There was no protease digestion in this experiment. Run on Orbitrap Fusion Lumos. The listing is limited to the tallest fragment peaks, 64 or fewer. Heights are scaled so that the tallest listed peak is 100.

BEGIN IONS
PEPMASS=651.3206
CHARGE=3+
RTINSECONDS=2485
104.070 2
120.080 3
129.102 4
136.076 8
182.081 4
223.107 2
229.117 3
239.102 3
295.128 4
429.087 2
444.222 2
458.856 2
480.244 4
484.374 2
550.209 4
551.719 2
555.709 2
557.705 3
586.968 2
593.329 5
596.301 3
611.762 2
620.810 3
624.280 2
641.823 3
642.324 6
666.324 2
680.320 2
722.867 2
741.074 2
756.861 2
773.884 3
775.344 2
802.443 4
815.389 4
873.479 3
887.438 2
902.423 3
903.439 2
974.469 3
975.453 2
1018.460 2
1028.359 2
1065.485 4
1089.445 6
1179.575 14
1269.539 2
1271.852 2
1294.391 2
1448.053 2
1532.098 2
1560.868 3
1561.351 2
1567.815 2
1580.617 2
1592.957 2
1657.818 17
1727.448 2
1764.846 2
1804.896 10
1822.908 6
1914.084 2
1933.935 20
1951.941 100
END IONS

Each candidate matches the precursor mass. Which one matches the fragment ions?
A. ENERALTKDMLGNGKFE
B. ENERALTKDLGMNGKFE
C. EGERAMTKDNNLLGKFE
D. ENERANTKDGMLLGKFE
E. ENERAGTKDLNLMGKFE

(C)
b and y ions with a match: 5 for A, 5 for B, 10 for C, 7 for D and 5 for E.

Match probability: 99%
Marked peaks:
prec	1951.941
b15	1657.818
b16	1804.896
y16	1822.908
y5	593.329
y2	295.128
y4	480.244
y7-H2O	802.443
imm F	120.080
b8	903.439
b7	775.344
b12++	680.320
b14-NH3++	756.861
b9	1018.460